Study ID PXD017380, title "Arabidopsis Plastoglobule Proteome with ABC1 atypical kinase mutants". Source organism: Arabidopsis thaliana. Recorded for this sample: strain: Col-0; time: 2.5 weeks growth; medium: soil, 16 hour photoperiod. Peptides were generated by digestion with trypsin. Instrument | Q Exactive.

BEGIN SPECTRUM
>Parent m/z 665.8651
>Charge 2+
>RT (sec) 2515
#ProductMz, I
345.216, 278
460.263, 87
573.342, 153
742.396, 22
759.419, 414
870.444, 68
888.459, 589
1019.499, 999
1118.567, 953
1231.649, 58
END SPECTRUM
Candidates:
#1 VLVMEWIDGIR 0.99
Modifications: none; Precursor mass error: +3.1 ppm; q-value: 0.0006; Measured neutral mass: 1329.716 Da
Labelled peaks:
573.34,y5
742.40,y6-NH3
759.42,y6
870.44,y7-H2O
888.46,y7
1019.50,y8
1118.57,y9
1231.65,y10